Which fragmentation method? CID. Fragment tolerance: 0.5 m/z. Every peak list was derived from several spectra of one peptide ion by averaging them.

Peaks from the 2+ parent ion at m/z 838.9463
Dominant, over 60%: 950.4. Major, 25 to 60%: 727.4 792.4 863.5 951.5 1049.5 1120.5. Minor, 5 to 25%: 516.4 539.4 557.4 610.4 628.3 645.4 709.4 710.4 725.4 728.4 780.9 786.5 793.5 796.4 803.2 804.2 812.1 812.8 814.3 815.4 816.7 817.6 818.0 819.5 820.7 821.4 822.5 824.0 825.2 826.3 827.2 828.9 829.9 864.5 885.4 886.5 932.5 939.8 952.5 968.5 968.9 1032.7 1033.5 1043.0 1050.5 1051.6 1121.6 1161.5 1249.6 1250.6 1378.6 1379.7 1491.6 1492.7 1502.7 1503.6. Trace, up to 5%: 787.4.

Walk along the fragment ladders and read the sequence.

Neutral mass 1675.878 Da (precursor m/z 838.9463, 2+).

y ions read from the C-terminal end; the starting point is water plus a proton (19.018):
y ion 645.4: +626.4 = a stretch that the mass alone does not identify
y ion 792.4: +147.0 = F
y ion 863.5: +71.1 = A
y ion 950.4: +86.9 = S
y ion 1049.5: +99.1 = V
y ion 1120.5: +71.0 = A
y ion 1249.6: +129.1 = E
y ion 1378.6: +129.0 = E
y ion 1491.6: +113.0 = L/I
From the last y ion to the whole peptide (MH+): 185.3 = tentatively A + N, or G + K/Q, order unknown

The b series is read from the N-terminus and starts from a proton (1.007):
b ion 628.3: +627.3 = a stretch that the mass alone does not identify
b ion 727.4: +99.1 = V
b ion 814.3: +86.9 = S
b ion 885.4: +71.1 = A
b ion 1161.5: +276.1 = tentatively E + F, or E + M(+15.99), or L/I + Y, order unknown
b ion 1502.7: +341.2 = a stretch that the mass alone does not identify
MH+ less water exceeds the last b ion by 156.2, corresponding to R

From b 1161.5, y 645.4 and the neutral mass: 129.0 = E

These singly charged ions give only part of the sequence: (185.3 Da)LEEAVSAFE(341.2 Da)R. I and L are not distinguished.

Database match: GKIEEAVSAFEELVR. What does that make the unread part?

185.3 = GK (calculated 185.116)
341.2 = ELV (calculated 341.195)
Calculated mass 1675.878 Da; observed 1675.878 Da.

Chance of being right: 0.99
Annotated peaks:
516.4: y4 or y9-H2O^2
610.4: b6-H2O
628.3: b6
645.4: y5
709.4: b7-H2O
727.4: b7
728.4: b7+i
792.4: y6
793.5: y6+i
796.4: b8-H2O
814.3: b8
815.4: b8+i
829.9: parent-H2O^2
863.5: y7
864.5: y7+i
885.4: b9
886.5: b9+i
932.5: y8-H2O
950.4: y8
951.5: y8+i
1049.5: y9
1050.5: y9+i
1120.5: y10
1121.6: y10+i
1161.5: b11
1249.6: y11
1250.6: y11+i
1378.6: y12
1379.7: y12+i
1491.6: y13
1492.7: y13+i
1502.7: b14
1503.6: b14+i